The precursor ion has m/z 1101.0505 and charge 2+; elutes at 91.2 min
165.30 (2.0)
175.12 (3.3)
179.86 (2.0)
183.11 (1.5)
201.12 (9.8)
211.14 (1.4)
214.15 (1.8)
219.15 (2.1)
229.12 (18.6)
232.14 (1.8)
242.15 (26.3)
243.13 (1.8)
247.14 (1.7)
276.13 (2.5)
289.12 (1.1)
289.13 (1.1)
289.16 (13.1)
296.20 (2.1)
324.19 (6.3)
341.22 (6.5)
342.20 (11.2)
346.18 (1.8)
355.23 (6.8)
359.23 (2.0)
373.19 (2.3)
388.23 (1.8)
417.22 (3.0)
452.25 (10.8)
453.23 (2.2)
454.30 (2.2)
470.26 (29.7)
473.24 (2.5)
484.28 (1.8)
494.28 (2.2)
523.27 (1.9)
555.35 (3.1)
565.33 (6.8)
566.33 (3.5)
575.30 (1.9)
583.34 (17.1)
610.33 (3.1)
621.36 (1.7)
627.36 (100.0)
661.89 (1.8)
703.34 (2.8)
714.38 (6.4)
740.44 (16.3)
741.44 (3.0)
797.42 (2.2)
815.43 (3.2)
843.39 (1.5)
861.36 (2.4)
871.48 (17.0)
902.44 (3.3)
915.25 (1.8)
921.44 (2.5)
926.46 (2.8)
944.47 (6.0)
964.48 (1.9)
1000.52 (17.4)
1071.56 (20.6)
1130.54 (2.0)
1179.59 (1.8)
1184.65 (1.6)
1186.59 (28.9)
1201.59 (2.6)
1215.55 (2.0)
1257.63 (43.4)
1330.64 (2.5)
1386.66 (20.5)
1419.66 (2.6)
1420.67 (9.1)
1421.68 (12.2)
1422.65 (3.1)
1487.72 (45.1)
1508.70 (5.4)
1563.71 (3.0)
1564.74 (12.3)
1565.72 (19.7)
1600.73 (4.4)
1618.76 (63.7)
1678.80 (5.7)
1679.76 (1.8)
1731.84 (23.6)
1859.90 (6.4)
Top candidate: EVIQIMTEADAEMLPLQGGR
Estimated confidence: 99%
Also possible: none
Precursor mass error: -0.2 ppm
Cleavages seen: 17 of 19
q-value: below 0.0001
Protein match: ABC transporter related protein (Pden_1901, A1B3A2)
Species: Paracoccus denitrificans
Observed mass: 2200.086 Da
Stretches of unproven order: E1-V2, P15-L16
Peak annotations: 175.12 [y1], 201.12 [a2], 211.14 [int LP], 214.15 [int IQ-28], 229.12 [b2], 232.14 [y2], 242.15 [int IQ], 289.16 [y3], 324.19 [b3-18], 341.22 [int VIQ], 342.20 [b3], 346.18 [int IMT], 355.23 [int IQI], 373.19 [int QIM], 417.22 [y4], 452.25 [b4-18], 453.23 [b4-17], 454.30 [int VIQI], 470.26 [b4], 555.35 [a5], 565.33 [b5-18], 566.33 [b5-17], 583.34 [b5], 610.33 [y6-17], 627.36 [y6], 714.38 [b6], 740.44 [y7], 797.42 [b7-18], 815.43 [b7], 871.48 [y8], 921.44 [y17-18^2], 926.46 [b8-18], 944.47 [b8], 1000.52 [y9], 1071.56 [y10], 1130.54 [b10], 1186.59 [y11], 1201.59 [b11], 1257.63 [y12], 1330.64 [b12], 1386.66 [y13], 1487.72 [y14], 1600.73 [y15-18], 1618.76 [y15], 1731.84 [y16], 1859.90 [y17]
Probable second peptide in the scan: FVAGFIGSPNMNFIEGEAAAR, charge 2, m/z 1099.54; its peaks: 247.14 [b2], 388.23 [y4], 703.34 [y7], 1419.66 [y13], 1563.71 [y15]

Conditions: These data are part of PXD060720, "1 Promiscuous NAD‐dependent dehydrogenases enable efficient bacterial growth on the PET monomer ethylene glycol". Sample: Paracoccus denitrificans SD1. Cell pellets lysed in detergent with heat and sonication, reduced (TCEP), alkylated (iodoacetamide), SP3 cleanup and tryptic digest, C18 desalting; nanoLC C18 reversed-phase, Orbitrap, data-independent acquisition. Sample details: material: cells. For digestion, trypsin was used. For these measurements the instrument was Orbitrap Exploris 480 and fragmentation was done by HCD.